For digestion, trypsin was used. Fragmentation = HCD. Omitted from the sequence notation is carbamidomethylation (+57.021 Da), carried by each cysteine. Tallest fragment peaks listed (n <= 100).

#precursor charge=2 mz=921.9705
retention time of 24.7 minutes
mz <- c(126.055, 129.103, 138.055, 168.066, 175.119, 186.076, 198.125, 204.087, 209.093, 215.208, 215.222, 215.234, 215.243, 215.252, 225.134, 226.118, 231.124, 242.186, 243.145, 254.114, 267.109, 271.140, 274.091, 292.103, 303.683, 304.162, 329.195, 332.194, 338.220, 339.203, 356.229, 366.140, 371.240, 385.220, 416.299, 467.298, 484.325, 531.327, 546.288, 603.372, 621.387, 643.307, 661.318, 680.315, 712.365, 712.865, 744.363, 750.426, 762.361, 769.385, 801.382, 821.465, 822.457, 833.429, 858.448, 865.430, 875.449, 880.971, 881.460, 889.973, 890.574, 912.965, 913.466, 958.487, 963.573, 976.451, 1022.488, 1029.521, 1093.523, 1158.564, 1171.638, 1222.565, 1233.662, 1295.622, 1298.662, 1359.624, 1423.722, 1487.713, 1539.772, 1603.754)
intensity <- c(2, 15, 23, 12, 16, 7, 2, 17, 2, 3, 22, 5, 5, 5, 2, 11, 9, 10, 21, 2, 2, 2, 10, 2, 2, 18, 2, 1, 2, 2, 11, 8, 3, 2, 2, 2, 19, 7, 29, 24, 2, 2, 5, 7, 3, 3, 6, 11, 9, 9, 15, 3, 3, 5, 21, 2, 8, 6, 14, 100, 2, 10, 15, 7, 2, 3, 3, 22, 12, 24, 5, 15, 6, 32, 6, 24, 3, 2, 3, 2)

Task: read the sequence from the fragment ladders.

From precursor m/z 921.9705 and charge 2+, the neutral mass comes to 1841.926 Da.

Starting from water plus a proton (19.018), the y series reads from the C-terminus:
y1 175.119: +156.101 = R
y2 304.162: +129.043 = E
y4 546.288: +242.126 = a gap that may be E + L/I, or K + N (this step gives no order)
y5 661.318: +115.030 = D
y6 762.361: +101.043 = T
y7 875.449: +113.088 = L/I
y8 1022.488: +147.039 = M(+15.99)
y9 1093.523: +71.035 = A
y10 1222.565: +129.042 = E
y11 1359.624: +137.059 = H
y12 1487.713: +128.089 = K
The whole peptide (MH+) lies 355.22 above the last y ion, matching a stretch that the mass alone does not identify

Here is the b series, read from the N-terminus and starting from a proton (1.007):
b2 242.186: +241.179 = a gap that may be K + L/I (this step gives no order)
b3 356.229: +114.043 = N
b4 484.325: +128.096 = K
b5 621.387: +137.062 = H
b6 750.426: +129.039 = E
b7 821.465: +71.039 = A
b 1539.772: +718.307 = a stretch that the mass alone does not identify
Between the last b ion and the whole peptide (MH+ - H2O): 285.15 = a gap that may be E + R, or V + W (this step gives no order)

What the steps support is [241.179 Da]NKHEAM[+15.9949]LTD[242.126 Da]ER; they leave the rest open. Leu and Ile weigh the same, so both are written L.

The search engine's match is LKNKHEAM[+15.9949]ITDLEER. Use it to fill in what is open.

- LK: calculated 241.179, observed 241.179
- LE: calculated 242.127, observed 242.126
The peptide's calculated mass is 1841.931 Da.

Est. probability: 0.99
Matched peaks:
y1 +R 175.119
y2 +E 304.162
y4 +LE 546.288
y5 +D 661.318
y6 +T 762.361
y7 +I 875.449
y8 +M[+15.9949] 1022.488
y9 +A 1093.523
y10 +E 1222.565
y11 +H 1359.624
y11²⁺ 680.315
y12 +K 1487.713
y12²⁺ 744.363
y13²⁺ +N 801.382
y14²⁺ +K 865.430
b2 +LK 242.186
b3 +N 356.229
b4 +K 484.325
b5 +H 621.387
b6 +E 750.426
b7 +A 821.465
b13 1539.772
y5-H2O 643.307
y8-CH4SO 958.487
y9-CH4SO 1029.521
y10-CH4SO 1158.564
y11-CH4SO 1295.622
y12-CH4SO 1423.722
y12-CH4SO²⁺ 712.365
y13-CH4SO²⁺ 769.385
y14-CH4SO²⁺ 833.429
b3-H2O 338.220
b3-NH3 339.203
b4-NH3 467.298
b5-H2O 603.372
b11-CH4SO 1233.662
p-CH4SO²⁺ 889.973
p-H2O²⁺ 912.965
p-NH3²⁺ 913.466
internal KNK 371.240
y12-CH4SO²⁺ M+1 712.865